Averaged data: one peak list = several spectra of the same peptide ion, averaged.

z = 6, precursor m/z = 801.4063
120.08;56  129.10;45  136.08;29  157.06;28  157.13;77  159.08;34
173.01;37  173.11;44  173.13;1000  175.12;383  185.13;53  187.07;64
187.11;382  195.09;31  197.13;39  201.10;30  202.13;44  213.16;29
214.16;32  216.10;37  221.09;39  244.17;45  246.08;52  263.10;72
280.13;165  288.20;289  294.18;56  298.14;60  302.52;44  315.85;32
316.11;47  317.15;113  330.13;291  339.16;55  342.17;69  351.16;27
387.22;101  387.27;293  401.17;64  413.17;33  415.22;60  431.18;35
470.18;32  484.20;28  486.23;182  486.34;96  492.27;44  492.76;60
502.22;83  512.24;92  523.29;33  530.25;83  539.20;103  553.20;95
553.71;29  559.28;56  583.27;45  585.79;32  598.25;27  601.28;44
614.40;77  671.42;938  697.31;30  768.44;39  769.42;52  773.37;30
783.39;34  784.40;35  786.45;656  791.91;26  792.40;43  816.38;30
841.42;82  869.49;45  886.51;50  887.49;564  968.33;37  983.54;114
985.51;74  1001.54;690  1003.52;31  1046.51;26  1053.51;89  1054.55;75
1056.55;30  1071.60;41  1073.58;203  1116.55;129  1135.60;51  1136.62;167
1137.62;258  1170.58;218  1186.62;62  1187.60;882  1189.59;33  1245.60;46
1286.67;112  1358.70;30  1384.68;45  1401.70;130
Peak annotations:
175.12	y1
288.20	y2
387.27	y3
486.34	y4
614.40	y5
671.42	y6
786.45	y7
887.49	y8
1001.54	y9
1187.60	y11
1286.67	y12
1401.70	y13
769.42	y7-17
869.49	y8-18
983.54	y9-18
492.27	y9-18^2+
492.76	y9-17^2+
1170.58	y11-17
585.79	y11-17^2+
1384.68	y13-17
157.13	internal LA-28
159.08	internal N[Deamidated]A-28
185.13	internal LA
187.07	internal N[Deamidated]A
213.16	internal VI
216.10	internal NT
221.09	internal YG
263.10	internal FN[Deamidated]
330.13	internal DVD
401.17	internal DVDA
415.22	internal SLDV
120.08	imm(F)
136.08	imm(Y)
Proposed sequence: PATLSN[Deamidated]IYYGFLAVNSRFN[Deamidated]AFGDGVAQLGRSLDVDANTN[Deamidated]GQVVIR, probability 35% or PATLSN[Deamidated]IYYGFLAVN[Deamidated]SRFNAFGDGVAQLGRSLDVDANTN[Deamidated]GQVVIR, probability 30% or PATLSNIYYGFLAVN[Deamidated]SRFN[Deamidated]AFGDGVAQLGRSLDVDANTN[Deamidated]GQVVIR, probability 15% or APTLSN[Deamidated]IYYGFLAVN[Deamidated]SRFNAFGDGVAQLGRSLDVDANTN[Deamidated]GQVVIR, probability 10%

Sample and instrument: Sample organism: Escherichia coli. Fragmentation type: HCD.